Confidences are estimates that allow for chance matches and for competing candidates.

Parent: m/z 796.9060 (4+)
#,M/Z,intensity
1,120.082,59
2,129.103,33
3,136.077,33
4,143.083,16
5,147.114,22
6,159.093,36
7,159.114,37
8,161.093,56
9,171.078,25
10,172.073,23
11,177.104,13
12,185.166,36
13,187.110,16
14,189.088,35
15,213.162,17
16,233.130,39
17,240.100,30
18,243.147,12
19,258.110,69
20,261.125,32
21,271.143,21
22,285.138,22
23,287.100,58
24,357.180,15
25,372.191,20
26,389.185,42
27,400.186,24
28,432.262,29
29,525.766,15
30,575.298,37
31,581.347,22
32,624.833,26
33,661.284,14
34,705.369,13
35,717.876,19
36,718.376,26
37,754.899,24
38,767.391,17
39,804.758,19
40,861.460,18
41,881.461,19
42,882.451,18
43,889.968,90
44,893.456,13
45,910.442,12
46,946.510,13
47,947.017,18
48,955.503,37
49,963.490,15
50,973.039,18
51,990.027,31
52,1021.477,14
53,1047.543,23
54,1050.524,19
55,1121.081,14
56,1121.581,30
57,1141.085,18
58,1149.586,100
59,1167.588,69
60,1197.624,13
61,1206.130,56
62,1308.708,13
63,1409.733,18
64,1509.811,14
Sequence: TSSVGNDILGFDSIGNVVNKPDHGTLDWVK - almost certain, 99%
Modifications: none
Molecular formula: C140H218N38O47
Precursor error: +3.5 ppm
Matched intensity: 69%
Bond coverage: 16 of 29
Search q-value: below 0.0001
Observed mass: 3183.595 Da
Order not fixed by the main ion series: T1-S2, S3-D7, N16-V17, N19-K20, P21-D22, H23-D27, W28-V29
Identified fragments:
mz,ion
120.082,immonium F
129.103,y1-H2O
147.114,y1
159.093,immonium W
159.114,internal-SV-CO
161.093,a2
171.078,b2-H2O
172.073,internal-GN
187.110,internal-SV
189.088,b2
243.147,internal-NK
258.110,b3-H2O
271.143,internal-VGN
287.100,internal-GND
357.180,b4-H2O
372.191,internal-SIGN
400.186,internal-GNDI
432.262,y3
575.298,y10-H2O(2+)
661.284,b7
705.369,y12(2+)
754.899,y13(2+)
861.460,y15(2+)
881.461,y16-NH3(2+)
889.968,y16(2+)
946.510,y17(2+)
947.017,y17(2+) M+1
955.503,y8
990.027,y18(2+)
1047.543,y19(2+)
1121.081,y20(2+)
1121.581,y20(2+) M+1
1141.085,y21-NH3(2+)
1149.586,y21(2+)
1167.588,y10
1197.624,y22-NH3(2+)
1206.130,y22(2+)
1409.733,y12

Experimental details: The sample under study is from Trichoplusia ni. The sample: strain: High Five cells; material: purified recombinant human UBR4/KCMF1/CALM1 complex with copurified insect proteins; extract: HisTrap affinity and size-exclusion purification. Digestion enzyme: trypsin. The instrument in this experiment was Orbitrap Exploris 480; ions were fragmented by HCD.